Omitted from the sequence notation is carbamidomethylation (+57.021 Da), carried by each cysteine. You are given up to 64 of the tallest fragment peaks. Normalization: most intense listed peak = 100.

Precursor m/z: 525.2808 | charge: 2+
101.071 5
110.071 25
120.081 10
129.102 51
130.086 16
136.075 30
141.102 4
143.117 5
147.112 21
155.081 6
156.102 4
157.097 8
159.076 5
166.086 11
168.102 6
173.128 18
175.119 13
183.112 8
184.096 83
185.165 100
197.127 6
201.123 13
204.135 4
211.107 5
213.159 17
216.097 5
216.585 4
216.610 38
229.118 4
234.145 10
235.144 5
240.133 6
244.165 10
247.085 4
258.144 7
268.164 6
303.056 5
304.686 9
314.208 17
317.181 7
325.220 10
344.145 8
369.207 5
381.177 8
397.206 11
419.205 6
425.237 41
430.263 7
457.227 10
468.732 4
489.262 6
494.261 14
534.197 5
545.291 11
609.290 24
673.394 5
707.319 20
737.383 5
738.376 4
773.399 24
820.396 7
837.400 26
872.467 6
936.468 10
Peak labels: 129.102 -> y1-H2O, 130.086 -> y1-NH3, 147.112 -> y1, 185.165 -> a2, 213.159 -> b2, 234.145 -> y2, 317.181 -> y3-CH4SO, 381.177 -> y3, 419.205 -> y6 2+, 430.263 -> y4-CH4SO, 457.227 -> int. K[Succinyl]DL, 468.732 -> y7 2+, 494.261 -> y4, 545.291 -> y5-CH4SO, 609.290 -> y5, 773.399 -> y6-CH4SO, 837.400 -> y6, 872.467 -> y7-CH4SO, 936.468 -> y7
Proposed peptide: IVK[Succinyl]DLM[Oxidation]SK
Reliability: 0.99
Close rivals: n/a
Chemical formula: C45H80N10O16S; Bonds covered: 7 of 7; Measured neutral mass: 1048.547 Da; Residues whose order the peaks leave open: none

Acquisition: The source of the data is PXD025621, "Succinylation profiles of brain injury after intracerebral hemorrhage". Species of origin: Mus musculus. The study asks how lysine succinylation of brain proteins changes after intracerebral hemorrhage in mice. Hemorrhage was induced by collagenase injection into the left striatum, with saline-injected sham controls. Brain tissue was taken 3 days later for label-free quantitative succinylproteomics, with three biological replicates per group. Conditions of this sample: strain: C57BL/6; material: brain tissue; treatment: sham (saline injection); time: 3 days after surgery; extract: succinyllysine-enriched peptides. Digest: trypsin. Spectra were acquired by HCD fragmentation; the instrument was Q Exactive HF.